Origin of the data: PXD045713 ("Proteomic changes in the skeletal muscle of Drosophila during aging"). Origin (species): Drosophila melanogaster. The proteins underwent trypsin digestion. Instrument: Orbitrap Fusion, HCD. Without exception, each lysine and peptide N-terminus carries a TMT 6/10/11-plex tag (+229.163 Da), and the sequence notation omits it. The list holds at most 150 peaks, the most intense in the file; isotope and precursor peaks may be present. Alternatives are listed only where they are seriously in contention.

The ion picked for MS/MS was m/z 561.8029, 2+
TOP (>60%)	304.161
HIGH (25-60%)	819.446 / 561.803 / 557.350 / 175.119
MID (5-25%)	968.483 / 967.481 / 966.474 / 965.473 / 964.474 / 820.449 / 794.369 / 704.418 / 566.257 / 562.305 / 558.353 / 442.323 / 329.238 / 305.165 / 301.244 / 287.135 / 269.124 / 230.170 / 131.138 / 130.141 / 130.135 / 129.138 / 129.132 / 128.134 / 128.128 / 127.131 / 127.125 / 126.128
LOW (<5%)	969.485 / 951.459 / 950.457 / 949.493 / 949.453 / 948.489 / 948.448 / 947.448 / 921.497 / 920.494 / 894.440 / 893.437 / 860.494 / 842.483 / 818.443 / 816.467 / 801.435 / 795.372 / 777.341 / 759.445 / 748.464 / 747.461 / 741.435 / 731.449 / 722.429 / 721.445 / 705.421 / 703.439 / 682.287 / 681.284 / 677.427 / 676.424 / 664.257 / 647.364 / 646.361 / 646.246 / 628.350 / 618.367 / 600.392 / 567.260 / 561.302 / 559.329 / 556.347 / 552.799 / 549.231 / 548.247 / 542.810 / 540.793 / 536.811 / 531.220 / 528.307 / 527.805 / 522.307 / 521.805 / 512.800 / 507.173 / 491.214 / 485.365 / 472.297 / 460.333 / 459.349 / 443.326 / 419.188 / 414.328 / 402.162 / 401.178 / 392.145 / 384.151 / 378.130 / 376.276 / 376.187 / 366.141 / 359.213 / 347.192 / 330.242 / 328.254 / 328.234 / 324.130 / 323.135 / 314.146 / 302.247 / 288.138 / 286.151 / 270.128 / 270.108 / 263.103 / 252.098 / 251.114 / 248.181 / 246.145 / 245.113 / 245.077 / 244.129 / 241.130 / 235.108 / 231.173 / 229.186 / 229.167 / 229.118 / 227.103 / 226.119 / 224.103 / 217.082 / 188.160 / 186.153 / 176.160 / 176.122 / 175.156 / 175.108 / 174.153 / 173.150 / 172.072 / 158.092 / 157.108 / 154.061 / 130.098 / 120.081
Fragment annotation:
| m/z | ion |
|---|---|
| 175.119 | y1 +R |
| 304.161 | y2 +E |
| 419.188 | y3 +D |
| 566.257 | y4 +F |
| 681.284 | y5 +D |
| 794.369 | y6 +I |
| 329.238 | b1 +V |
| 442.323 | b2 +I |
| 557.350 | b3 +D |
| 704.418 | b4 +F |
| 819.446 | b5 +D |
| 948.489 | b6 +E |
| 157.108 | y1-H2O |
| 158.092 | y1-NH3 |
| 286.151 | y2-H2O |
| 287.135 | y2-NH3 |
| 401.178 | y3-H2O |
| 402.162 | y3-NH3 |
| 548.247 | y4-H2O |
| 549.231 | y4-NH3 |
| 664.257 | y5-NH3 |
| 777.341 | y6-NH3 |
| 801.435 | b5-H2O |
| 301.244 | a1 |
| 414.328 | a2 |
| 676.424 | a4 |
| 920.494 | a6 |
| 552.799 | precursor-H2O++ |
| 561.803 | precursor++ |
| 217.082 | int. DE-CO |
| 229.118 | int. ID |
| 235.108 | int. DF-CO |
| 245.077 | int. DE |
| 263.103 | int. DF |
| 376.187 | int. IDF |
| 378.130 | int. DFD |
| 392.145 | int. FDE |
| 491.214 | int. IDFD |
| 507.173 | int. DFDE |
| 120.081 | imm F |
| 230.170 | intact tag |
| 126.128 | reporter |
| 127.125 | reporter |
| 127.131 | reporter |
| 128.128 | reporter |
| 128.134 | reporter |
| 129.132 | reporter |
| 129.138 | reporter |
| 130.135 | reporter |
| 130.141 | reporter |
| 131.138 | reporter |
| 176.122 | y1 13C |
| 231.173 | intact tag 13C |
| 288.138 | y2-NH3 13C |
| 302.247 | a1 13C |
| 305.165 | y2 13C |
| 330.242 | b1 13C |
| 443.326 | b2 13C |
| 558.353 | b3 13C |
| 562.305 | precursor++ 13C |
| 567.260 | y4 13C |
| 677.427 | a4 13C |
| 682.287 | y5 13C |
| 705.421 | b4 13C |
| 795.372 | y6 13C |
| 820.449 | b5 13C |
| 921.497 | a6 13C |
| 949.493 | b6 13C |
Candidate sequences:
* VIDFDER [99%]
Modifications: only the fixed ones
Chemical formula: C47[13C]4H80N11[15N]O16
Calculated mass: 1121.5920 Da
Intensity explained: 82%
Residues the ladder does not order: none